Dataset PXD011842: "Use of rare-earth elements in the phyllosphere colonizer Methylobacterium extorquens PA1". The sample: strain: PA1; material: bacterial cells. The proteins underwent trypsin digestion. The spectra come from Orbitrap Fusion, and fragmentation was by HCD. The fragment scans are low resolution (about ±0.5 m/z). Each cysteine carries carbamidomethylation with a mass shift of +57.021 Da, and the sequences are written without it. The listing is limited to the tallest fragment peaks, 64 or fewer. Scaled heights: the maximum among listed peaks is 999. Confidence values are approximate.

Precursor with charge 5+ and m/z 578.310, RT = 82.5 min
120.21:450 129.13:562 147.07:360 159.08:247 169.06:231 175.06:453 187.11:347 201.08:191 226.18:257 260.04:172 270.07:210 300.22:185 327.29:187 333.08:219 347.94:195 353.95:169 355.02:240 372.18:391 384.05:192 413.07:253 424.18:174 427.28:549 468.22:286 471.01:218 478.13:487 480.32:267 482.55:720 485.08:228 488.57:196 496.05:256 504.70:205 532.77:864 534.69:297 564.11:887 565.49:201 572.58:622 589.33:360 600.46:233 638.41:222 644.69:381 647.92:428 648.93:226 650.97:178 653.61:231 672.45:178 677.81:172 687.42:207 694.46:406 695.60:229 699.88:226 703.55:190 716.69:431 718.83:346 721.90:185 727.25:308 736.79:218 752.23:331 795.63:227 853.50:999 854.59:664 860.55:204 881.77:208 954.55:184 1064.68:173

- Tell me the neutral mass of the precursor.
  Subtract 1.00728 from the m/z and multiply the result by 5: 2886.514 Da.

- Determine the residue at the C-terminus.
  Lysine (K)

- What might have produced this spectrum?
  KTPSGQWATPATLLEELAQAGHDLPKK
Reliability: confident, 99%
Lower-ranked matches: -

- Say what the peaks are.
  y1-H2O at 129.13, y1 at 147.07, immonium W at 159.08, b6²⁺ at 300.22, b3 at 327.29, y3 at 372.18, y4-NH3 at 468.22, y10²⁺ at 532.77, y11²⁺ at 589.33, y5 at 600.46, y18³⁺ at 644.69, y13²⁺ at 718.83, b14²⁺ at 727.25, y10 at 1064.68